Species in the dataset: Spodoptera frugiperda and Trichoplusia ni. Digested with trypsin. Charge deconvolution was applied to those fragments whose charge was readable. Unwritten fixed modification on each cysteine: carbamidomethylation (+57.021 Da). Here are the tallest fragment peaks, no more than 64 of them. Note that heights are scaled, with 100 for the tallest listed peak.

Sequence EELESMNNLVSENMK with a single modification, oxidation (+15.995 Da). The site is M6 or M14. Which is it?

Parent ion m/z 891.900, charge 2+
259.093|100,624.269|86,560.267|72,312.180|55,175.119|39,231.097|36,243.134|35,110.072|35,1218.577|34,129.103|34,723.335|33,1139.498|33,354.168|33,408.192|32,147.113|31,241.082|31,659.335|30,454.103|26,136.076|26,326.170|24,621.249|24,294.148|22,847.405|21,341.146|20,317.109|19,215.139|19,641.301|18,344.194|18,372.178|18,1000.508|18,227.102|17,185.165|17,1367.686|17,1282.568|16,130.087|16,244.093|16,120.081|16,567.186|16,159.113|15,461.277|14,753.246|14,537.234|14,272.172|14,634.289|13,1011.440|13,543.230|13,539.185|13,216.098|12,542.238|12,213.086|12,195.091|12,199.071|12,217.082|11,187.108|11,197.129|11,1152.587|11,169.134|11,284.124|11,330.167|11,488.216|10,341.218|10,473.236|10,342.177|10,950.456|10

The residue carrying it is M14: EELESMNNLVSENM[+15.9949]K. What is seen for y3 at 408.192, y5 at 624.269 and y6 at 723.335 fits M14 and does not fit M6.

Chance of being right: 0.99
Annotated peaks:
  129.103 y1-H2O
  130.087 y1-NH3
  147.113 y1
  231.097 a2
  241.082 b2-H2O
  259.093 b2
  294.148 y2
  330.167 LES internal
  342.177 NNL internal
  344.194 y3-CH4SO
  354.168 b3-H2O
  372.178 b3
  408.192 y3
  473.236 y4-CH4SO
  537.234 y4
  560.267 y5-CH4SO
  624.269 y5
  659.335 y6-CH4SO
  723.335 y6
  950.456 y8
  1000.508 y9-CH4SO
  1218.577 y11-CH4SO
  1282.568 y11